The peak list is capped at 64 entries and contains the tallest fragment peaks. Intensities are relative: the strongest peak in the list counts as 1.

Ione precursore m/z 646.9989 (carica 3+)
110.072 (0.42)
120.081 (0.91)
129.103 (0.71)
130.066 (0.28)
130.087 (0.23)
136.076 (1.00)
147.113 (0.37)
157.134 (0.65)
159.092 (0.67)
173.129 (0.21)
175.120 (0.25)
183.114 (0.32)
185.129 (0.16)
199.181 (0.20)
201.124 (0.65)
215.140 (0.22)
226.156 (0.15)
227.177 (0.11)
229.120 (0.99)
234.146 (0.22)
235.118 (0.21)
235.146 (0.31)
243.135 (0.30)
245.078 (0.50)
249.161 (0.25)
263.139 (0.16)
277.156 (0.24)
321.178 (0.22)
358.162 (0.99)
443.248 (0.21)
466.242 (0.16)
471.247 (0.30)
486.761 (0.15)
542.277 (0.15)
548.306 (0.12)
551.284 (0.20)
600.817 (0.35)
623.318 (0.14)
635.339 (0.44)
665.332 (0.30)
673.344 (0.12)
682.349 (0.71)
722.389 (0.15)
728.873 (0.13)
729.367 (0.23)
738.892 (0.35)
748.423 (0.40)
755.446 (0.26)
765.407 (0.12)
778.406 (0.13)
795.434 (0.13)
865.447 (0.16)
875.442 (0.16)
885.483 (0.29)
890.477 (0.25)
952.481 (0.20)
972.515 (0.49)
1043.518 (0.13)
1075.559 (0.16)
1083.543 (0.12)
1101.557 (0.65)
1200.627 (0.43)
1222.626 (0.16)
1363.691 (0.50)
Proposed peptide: PKPMTVFWSSIAQSMTK (confidence 98%)
Modified residues: none | Molecular formula: C88H139N21O24S2 | Theoretical neutral mass: 1937.9743 Da | Backbone bonds with an ion: 5 of 16 | Precursor neutral mass: 1937.975 Da | Order not fixed by the main ion series: P1-K2, P3-W8, S10-I11, A12-T16
Ion assignments: 147.113: y1 | 665.332: y6 | 865.447: y8 | 952.481: y9 | 226.156: b2 | 129.103: y1-H2O | 130.087: y1-NH3 | 728.873: b13-NH3++ | 120.081: immonium F | 159.092: immonium W

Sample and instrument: Protease for the digest: trypsin. Precursor fragmentation: HCD.